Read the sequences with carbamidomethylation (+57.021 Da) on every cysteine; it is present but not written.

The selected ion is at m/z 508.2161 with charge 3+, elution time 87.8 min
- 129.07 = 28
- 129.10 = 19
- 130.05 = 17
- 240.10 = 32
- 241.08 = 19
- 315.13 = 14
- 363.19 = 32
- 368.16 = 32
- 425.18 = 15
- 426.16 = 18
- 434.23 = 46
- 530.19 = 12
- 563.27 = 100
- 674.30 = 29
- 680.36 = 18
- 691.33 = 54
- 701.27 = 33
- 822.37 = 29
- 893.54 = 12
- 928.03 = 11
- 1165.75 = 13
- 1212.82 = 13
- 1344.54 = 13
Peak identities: [(363.19, "y3 +SEK"), (434.23, "y4 +A"), (563.27, "y5 +E"), (691.33, "y6 +Q"), (822.37, "y7 +M"), (701.27, "b6"), (129.10, "y1-H2O"), (674.30, "y6-NH3"), (240.10, "b2-H2O"), (241.08, "b2-NH3"), (368.16, "b3-H2O"), (425.18, "b4-H2O"), (426.16, "b4-NH3"), (315.13, "int. QGE")]
Candidate sequences:
  EQQGEEMQEASEK (good, 90%)
Modifications: none; Monoisotopic mass: 1521.6253 Da; Intensity explained: 78%; Cleavages seen: 5 of 12; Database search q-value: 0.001; Protein match: Protein GrpE (grpE, A0AAE7P6L2); Protein positions: 28-40; Protein's organism: Helicobacter pylori

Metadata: Conditions of this sample: organism: Helicobacter pylori. Proteins were subjected to digestion with trypsin.